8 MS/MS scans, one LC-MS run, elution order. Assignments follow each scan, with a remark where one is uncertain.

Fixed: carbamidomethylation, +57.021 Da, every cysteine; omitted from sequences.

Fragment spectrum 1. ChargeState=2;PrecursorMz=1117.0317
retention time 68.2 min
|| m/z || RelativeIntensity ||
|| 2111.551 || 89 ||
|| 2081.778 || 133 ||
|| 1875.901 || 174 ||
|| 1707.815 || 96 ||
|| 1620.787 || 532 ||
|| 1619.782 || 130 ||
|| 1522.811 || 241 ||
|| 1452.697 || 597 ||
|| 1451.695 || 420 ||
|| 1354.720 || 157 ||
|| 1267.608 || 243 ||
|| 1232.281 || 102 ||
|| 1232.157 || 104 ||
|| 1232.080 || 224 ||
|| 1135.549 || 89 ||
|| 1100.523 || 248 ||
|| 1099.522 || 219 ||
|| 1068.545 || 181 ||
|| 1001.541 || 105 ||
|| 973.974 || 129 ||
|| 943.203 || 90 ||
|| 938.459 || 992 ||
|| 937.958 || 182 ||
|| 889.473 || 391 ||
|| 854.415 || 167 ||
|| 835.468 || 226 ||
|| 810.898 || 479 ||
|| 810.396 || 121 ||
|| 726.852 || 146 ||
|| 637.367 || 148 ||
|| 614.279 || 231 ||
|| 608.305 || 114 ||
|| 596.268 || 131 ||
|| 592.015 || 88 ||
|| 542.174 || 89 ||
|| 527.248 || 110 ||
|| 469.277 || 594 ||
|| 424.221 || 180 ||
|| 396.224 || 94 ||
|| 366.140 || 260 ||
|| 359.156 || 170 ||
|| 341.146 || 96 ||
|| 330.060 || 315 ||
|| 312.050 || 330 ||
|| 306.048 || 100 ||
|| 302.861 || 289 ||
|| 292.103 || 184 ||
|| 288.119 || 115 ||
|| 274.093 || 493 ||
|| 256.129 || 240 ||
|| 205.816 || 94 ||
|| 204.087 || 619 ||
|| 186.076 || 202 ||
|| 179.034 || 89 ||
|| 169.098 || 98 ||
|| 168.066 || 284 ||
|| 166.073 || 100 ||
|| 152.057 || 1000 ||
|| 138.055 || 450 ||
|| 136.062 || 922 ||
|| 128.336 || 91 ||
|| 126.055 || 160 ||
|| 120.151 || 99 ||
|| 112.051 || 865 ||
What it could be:
1. ESAAPASPAPSPAPS[Phospho]PTPAPPQK | 85%
2. another sequence or form | 15%
Molecular formula: C95H150N25O35P; Taxon: Homo sapiens; Observed mass: 2232.049 Da
Assigned peaks: 288.119 b3, 341.146 b4-18, 359.156 b4, 469.277 y4, 527.248 b6, 596.268 b7-18, 614.279 b7, 637.367 y6, 810.396 y16^2+, 835.468 y8, 937.958 y19^2+, 1001.541 y10-98, 1099.522 y10, 1100.523 y10 isotope, 1267.608 y12, 1451.695 y14, 1452.697 y14 isotope, 1619.782 y16

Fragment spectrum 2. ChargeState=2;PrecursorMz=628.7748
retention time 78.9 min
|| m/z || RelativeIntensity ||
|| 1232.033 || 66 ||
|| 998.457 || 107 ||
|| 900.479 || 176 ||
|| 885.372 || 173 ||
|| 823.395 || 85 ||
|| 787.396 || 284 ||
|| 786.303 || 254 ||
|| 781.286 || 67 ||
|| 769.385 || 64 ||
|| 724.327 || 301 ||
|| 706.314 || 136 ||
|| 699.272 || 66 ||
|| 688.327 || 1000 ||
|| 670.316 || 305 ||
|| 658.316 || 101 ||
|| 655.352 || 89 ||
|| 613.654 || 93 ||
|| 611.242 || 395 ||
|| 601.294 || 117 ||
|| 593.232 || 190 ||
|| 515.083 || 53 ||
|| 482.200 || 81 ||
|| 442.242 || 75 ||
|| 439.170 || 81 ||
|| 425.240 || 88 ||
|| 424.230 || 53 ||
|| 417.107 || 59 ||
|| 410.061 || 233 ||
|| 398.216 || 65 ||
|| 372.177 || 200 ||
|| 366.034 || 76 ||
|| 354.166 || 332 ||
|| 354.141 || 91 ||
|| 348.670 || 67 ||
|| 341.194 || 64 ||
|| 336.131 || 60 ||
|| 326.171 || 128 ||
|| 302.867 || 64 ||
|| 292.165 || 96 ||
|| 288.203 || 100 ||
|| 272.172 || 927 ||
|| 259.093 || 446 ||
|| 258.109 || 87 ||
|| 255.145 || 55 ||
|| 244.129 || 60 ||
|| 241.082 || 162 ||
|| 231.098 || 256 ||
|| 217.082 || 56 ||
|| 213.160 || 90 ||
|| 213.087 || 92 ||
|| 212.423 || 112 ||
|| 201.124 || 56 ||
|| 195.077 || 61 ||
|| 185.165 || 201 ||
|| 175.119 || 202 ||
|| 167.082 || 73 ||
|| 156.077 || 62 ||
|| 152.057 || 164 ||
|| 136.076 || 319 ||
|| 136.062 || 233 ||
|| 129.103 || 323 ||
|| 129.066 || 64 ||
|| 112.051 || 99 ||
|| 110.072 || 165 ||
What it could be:
1. EELVSS[Phospho]DELR | 99%
Molecular formula: C48H82N13O24P; Taxon: Homo sapiens; Observed mass: 1255.535 Da
Assigned peaks: 175.119 y1, 231.098 a2, 241.082 b2-18, 259.093 b2, 288.203 y2, 354.166 b3-18, 372.177 b3, 601.294 y5-98, 688.327 y6-98, 699.272 y5, 786.303 y6, 787.396 y7-98, 885.372 y7, 900.479 y8-98, 998.457 y8

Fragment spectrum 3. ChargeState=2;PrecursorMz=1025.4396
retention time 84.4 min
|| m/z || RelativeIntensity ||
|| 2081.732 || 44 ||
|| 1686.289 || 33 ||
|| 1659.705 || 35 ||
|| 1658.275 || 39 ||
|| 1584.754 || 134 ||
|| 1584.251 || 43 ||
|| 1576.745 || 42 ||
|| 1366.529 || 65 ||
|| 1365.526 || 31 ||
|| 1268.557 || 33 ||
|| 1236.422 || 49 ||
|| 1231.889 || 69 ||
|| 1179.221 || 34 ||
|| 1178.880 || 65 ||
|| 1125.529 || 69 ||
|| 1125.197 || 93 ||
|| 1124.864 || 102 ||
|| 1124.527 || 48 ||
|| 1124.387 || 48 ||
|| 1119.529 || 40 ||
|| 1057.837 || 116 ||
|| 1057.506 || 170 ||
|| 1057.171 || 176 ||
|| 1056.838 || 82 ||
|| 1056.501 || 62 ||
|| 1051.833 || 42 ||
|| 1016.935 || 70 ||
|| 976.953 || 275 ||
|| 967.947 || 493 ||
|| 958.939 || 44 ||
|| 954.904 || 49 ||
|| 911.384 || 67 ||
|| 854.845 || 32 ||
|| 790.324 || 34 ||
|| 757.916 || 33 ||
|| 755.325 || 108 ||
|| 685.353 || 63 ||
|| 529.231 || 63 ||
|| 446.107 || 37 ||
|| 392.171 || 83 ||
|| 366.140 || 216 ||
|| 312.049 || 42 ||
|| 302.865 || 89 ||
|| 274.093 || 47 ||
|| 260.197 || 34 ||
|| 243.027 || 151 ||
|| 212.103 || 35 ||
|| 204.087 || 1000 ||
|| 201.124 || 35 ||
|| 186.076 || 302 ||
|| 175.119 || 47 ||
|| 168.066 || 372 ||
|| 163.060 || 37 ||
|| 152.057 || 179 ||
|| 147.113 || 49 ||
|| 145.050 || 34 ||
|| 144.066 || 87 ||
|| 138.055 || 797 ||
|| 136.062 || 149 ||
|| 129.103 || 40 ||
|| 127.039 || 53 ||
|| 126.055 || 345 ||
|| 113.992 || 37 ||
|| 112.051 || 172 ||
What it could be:
1. AASIENVLQDSS[Phospho]PEHCGR | 50%
2. AASIENVLQDS[Phospho]SPEHCGR | 40%
The fragments leave the site open.
Taxon: Homo sapiens; Observed mass: 2048.865 Da
Assigned peaks, assuming the first: 175.119 y1, 212.103 b3-18, 392.171 y3, 529.231 y4, 685.353 b7, 755.325 y6, 911.384 y8-98, 1016.935 precursor-17^2+, 1124.387 y9, 1365.526 y11

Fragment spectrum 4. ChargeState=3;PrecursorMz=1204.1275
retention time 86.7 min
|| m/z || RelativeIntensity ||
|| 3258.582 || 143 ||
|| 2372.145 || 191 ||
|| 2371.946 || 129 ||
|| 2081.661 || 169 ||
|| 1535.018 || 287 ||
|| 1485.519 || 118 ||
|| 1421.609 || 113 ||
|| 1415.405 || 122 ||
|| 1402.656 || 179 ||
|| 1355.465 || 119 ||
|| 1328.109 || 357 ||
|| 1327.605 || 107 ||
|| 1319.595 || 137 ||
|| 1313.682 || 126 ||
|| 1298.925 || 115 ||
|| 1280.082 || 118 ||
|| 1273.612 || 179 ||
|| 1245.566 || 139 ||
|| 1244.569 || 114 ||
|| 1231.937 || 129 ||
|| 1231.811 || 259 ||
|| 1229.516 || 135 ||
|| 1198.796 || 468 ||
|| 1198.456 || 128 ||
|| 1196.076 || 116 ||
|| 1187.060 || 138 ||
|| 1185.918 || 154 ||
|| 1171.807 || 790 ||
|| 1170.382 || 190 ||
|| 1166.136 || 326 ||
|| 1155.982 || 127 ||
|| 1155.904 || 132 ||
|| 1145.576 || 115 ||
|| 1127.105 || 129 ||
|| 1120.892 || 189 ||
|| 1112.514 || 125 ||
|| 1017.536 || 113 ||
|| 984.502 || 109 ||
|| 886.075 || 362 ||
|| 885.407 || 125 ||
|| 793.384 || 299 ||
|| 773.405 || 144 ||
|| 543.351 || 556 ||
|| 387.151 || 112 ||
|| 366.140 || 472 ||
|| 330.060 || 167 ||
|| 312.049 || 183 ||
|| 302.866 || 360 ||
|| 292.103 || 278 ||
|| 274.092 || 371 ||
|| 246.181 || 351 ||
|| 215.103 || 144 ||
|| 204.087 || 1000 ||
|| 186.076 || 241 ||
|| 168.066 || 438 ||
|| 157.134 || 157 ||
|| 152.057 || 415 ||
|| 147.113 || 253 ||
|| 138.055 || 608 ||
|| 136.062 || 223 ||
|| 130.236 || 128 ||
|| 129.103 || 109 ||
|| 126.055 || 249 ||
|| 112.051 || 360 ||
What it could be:
1. VDEEDSDEESHHDEMS[Phospho]EQEEELEDDPTVVK | 30%
2. VDEEDS[Phospho]DEESHHDEMSEQEEELEDDPTVVK | 15%
3. VDEEDSDEES[Phospho]HHDEMSEQEEELEDDPTVVK | 15%
4. another sequence or form | 40%
The fragments leave the site open.
Observed mass: 3609.361 Da
Assigned peaks, assuming the first: 129.103 y1-18, 147.113 y1, 215.103 b2, 246.181 y2, 543.351 y5, 773.405 y7, 1198.456 precursor-17^3+, 1198.796 precursor-17^3+ isotope, 1273.612 y11, 1402.656 y12, 1485.519 b25-98^2+

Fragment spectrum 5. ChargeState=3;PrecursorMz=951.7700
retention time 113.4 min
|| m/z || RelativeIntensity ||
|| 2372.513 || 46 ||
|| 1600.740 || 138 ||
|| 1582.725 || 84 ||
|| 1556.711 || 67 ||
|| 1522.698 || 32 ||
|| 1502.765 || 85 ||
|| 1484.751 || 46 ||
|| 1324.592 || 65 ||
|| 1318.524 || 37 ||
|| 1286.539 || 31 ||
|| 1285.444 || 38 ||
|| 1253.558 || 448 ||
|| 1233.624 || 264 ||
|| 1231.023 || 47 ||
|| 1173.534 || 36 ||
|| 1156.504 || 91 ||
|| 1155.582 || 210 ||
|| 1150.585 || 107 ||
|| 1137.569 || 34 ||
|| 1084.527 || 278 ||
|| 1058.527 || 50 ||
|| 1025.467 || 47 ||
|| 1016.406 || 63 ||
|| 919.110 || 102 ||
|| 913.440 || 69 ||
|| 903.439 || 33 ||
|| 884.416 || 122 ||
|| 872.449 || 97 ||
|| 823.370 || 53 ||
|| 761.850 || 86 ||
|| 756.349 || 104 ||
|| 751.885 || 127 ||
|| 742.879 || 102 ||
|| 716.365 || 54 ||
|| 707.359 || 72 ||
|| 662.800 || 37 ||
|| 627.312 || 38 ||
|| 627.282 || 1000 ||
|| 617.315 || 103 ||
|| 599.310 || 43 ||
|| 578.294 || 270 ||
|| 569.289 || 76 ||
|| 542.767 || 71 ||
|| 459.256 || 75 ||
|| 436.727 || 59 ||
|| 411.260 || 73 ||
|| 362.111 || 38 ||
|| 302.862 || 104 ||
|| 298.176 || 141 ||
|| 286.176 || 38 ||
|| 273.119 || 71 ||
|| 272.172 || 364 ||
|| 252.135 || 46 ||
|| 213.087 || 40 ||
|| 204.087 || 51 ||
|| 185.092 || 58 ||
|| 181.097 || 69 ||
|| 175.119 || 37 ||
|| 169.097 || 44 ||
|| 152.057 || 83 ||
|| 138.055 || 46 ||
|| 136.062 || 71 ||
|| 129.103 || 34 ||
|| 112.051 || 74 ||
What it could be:
1. SPLLSASHSGNVT[Phospho]PTAPPYLQESS[Phospho]PR | 75%
2. SPLLSASHSGNVT[Phospho]PTAPPYLQES[Phospho]SPR | 10%
3. another sequence or form | 15%
The fragments leave the site open.
Taxon: Homo sapiens; Observed mass: 2852.288 Da
Assigned peaks, assuming the first: 169.097 int. AP, 175.119 y1, 185.092 b2, 272.172 y2, 298.176 b3, 411.260 b4, 578.294 y10-98^2+, 617.315 b13-98^2+, 627.282 y10^2+, 627.312 int. PTAPPY, 662.800 y11^2+, 716.365 b15-98^2+, 751.885 b16-98^2+, 756.349 b15-18^2+, 761.850 y13^2+, 919.110 precursor-98^3+, 1058.527 y9-98, 1150.585 b12, 1155.582 y10-98, 1156.504 y9, 1233.624 b13-98, 1253.558 y10, 1324.592 y11, 1502.765 b16-98, 1522.698 y13, 1582.725 b16-18, 1600.740 b16

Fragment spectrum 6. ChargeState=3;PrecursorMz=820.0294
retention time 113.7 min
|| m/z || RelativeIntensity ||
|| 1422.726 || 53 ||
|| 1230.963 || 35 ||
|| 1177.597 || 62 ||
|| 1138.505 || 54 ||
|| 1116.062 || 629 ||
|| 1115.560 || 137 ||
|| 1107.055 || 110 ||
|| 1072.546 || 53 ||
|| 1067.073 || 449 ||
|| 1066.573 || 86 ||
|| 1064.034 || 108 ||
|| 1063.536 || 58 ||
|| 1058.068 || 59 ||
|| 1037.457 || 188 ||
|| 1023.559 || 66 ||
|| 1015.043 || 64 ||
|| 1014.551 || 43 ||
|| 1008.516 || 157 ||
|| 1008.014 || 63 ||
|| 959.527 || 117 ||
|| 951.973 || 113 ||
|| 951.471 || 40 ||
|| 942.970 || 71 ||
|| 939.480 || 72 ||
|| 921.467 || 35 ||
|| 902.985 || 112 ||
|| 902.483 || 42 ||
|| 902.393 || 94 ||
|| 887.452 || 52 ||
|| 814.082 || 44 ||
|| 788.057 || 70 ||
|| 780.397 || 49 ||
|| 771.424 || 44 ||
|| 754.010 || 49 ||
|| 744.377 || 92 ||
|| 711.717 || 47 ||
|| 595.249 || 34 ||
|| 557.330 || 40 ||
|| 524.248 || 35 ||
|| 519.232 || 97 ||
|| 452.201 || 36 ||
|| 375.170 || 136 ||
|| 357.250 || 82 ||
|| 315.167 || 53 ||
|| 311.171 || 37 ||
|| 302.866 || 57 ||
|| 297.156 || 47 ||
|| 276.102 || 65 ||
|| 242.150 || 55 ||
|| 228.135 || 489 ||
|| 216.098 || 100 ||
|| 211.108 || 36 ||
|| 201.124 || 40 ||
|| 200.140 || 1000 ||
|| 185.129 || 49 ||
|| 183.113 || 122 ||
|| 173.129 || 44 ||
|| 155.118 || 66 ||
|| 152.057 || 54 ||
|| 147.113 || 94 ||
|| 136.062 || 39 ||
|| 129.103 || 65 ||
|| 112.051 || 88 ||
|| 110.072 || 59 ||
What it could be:
1. M[Oxidation]QVPTAEEMSSLTPESS[Phospho]PELAK | 65%
2. M[Oxidation]QVPTAEEMSSLTPES[Phospho]SPELAK | 25%
The fragments leave the site open.
Taxon: Homo sapiens; Observed mass: 2457.066 Da
Assigned peaks, assuming the first: 129.103 y1-18, 147.113 y1, 200.140 y2-18, 201.124 y2-17, 276.102 b2, 311.171 b3-64, 375.170 b3, 519.232 y9^2+, 557.330 y5, 902.393 b8, 939.480 y9-98, 1037.457 y9, 1138.505 y10

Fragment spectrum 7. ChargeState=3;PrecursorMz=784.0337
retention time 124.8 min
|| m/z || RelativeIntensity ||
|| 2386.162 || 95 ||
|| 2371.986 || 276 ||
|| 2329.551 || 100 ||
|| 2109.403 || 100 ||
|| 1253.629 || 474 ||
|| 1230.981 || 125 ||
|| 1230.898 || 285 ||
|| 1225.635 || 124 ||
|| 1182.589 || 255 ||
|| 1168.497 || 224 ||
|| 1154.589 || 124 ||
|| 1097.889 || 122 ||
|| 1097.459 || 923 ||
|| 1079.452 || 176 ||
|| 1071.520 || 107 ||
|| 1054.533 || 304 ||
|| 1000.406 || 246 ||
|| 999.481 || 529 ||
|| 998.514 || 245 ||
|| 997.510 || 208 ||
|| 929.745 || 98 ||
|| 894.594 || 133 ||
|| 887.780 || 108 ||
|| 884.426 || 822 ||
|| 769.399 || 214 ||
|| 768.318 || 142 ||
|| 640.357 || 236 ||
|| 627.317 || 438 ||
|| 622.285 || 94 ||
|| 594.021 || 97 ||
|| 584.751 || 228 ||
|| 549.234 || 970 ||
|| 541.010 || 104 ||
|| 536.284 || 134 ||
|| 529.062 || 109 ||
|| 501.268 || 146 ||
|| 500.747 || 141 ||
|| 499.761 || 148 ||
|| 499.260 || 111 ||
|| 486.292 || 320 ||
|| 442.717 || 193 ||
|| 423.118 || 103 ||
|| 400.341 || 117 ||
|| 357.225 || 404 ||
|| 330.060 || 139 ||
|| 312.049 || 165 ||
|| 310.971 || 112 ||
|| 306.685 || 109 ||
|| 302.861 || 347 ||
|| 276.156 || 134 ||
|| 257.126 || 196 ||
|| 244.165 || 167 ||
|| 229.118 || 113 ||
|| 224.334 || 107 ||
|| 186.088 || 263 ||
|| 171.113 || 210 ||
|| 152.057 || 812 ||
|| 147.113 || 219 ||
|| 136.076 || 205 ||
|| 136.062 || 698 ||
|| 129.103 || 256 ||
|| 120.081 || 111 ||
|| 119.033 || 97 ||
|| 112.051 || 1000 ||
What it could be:
1. RLSPWEDLGQAPTMDS[Phospho]PLEK | 99%
Molecular formula: C99H157N26O36PS; Taxon: Homo sapiens; Observed mass: 2349.079 Da
Assigned peaks: 129.103 y1-18, 147.113 y1, 171.113 int. LG, 186.088 int. GQ, 229.118 int. DL, 257.126 int. GQA, 276.156 y2, 357.225 b3, 442.717 b7^2+, 486.292 y4, 499.260 b8^2+, 549.234 y9^2+, 584.751 y10^2+, 627.317 b11^2+, 640.357 b5, 768.318 y6, 769.399 b6, 884.426 b7, 997.510 b8, 998.514 b8 isotope, 999.481 y9-98, 1000.406 y8, 1054.533 b9, 1079.452 y9-18, 1097.459 y9, 1154.589 a10, 1168.497 y10, 1182.589 b10, 1225.635 a11, 1253.629 b11

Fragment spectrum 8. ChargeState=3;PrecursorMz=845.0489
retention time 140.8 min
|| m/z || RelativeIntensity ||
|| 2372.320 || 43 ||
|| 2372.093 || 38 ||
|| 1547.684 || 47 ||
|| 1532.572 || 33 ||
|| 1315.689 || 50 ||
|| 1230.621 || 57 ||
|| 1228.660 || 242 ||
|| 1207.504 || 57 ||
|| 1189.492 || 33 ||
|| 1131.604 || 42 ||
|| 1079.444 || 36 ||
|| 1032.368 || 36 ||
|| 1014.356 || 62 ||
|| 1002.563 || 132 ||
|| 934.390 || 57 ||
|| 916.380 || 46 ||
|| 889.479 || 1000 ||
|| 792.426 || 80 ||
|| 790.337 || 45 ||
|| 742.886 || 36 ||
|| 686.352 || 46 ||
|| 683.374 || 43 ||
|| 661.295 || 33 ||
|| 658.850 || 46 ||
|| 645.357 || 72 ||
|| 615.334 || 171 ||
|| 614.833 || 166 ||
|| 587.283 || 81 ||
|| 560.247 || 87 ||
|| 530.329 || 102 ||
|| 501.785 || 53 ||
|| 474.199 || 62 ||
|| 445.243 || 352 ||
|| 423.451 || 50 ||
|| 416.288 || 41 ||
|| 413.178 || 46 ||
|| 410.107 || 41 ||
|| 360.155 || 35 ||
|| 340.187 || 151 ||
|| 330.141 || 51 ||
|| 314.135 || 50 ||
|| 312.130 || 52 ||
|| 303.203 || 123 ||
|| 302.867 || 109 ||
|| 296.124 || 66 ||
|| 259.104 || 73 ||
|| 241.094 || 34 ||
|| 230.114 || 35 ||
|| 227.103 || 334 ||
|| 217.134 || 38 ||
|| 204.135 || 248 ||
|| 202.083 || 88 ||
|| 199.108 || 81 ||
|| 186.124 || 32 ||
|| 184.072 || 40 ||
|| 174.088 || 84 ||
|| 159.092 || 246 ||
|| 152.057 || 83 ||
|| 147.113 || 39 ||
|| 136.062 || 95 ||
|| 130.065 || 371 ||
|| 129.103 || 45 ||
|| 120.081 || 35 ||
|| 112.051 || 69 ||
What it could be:
1. NSGAT[Phospho]FTEGSWSPELPFDNIVGK | 50%
2. NSGATFT[Phospho]EGSWSPELPFDNIVGK | 30%
3. NSGATFTEGS[Phospho]WSPELPFDNIVGK | 15%
The fragments leave the site open.
Taxon: Homo sapiens; Observed mass: 2532.125 Da
Assigned peaks, assuming the first: 120.081 imm. F, 129.103 y1-18, 147.113 y1, 159.092 imm. W, 174.088 a2, 184.072 b2-18, 186.124 y2-18, 199.108 int. PE-28, 202.083 b2, 204.135 y2, 227.103 int. PE, 241.094 b3-18, 259.104 b3, 296.124 int. SPE-18, 303.203 y3, 312.130 b4-18, 314.135 int. SPE, 330.141 b4, 340.187 int. PEL, 360.155 int. PFD, 413.178 b5-98, 416.288 y4, 445.243 y8^2+, 474.199 int. PFDN, 501.785 y9^2+, 530.329 y5, 560.247 b6-98, 587.283 int. PFDNI, 614.833 y11^2+, 615.334 y11^2+ isotope, 645.357 y6, 661.295 b7-98, 686.352 int. PFDNIV, 790.337 b8-98, 792.426 y7, 889.479 y8, 934.390 b10-98, 1002.563 y9, 1014.356 b10-18, 1032.368 b10, 1131.604 y10, 1207.504 b12-98, 1228.660 y11, 1315.689 y12

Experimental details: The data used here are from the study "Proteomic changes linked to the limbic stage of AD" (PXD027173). The sample is from Homo sapiens. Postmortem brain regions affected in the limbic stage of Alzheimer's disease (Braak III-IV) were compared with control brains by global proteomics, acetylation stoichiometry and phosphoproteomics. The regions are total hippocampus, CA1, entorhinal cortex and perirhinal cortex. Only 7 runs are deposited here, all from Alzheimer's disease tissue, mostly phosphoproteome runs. Recorded for this sample: material: brain tissue, entorhinal cortex; clinical group: Alzheimer's disease (Braak stage III-IV); extract: Fe(III)-IMAC phosphopeptide enrichment. The proteins underwent trypsin digestion. Instrument: Q Exactive HF, HCD.